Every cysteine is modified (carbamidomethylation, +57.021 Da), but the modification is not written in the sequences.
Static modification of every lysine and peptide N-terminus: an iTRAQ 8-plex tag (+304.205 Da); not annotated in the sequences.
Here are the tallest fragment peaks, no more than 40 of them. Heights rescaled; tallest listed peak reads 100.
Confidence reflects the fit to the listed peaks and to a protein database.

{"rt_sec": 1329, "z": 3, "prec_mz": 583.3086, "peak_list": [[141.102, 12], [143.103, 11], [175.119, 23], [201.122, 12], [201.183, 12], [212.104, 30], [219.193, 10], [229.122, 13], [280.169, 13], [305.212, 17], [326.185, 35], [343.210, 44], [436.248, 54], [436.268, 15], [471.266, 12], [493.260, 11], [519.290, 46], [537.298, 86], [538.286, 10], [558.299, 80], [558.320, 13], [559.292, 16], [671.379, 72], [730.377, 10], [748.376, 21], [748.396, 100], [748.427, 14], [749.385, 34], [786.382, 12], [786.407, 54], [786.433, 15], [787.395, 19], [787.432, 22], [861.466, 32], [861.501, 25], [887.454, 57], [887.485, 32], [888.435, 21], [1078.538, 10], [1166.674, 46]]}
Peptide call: MTPNITDISQPAR (99%)
Theoretical neutral mass: 1746.9241 Da
Precursor error: -11.5 ppm
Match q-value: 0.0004
Stretches of unproven order: P3-N4, P11-A12
Peak identities: {"b4": 748.396, "b2": 537.298, "y5": 558.299, "y6": 671.379, "y8": 887.454, "y7": 786.407, "b1": 436.248, "b2-H2O": 519.290, "y3": 343.210, "y3-NH3": 326.185, "b5": 861.466, "int PN": 212.104, "y1": 175.119, "cleaved tag": 305.212, "int IS": 201.122, "y4": 471.266, "b4-H2O": 730.377}

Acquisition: In terms of species, the sample is from Arachis hypogaea. Enzyme: trypsin. MS instrument: TripleTOF 5600.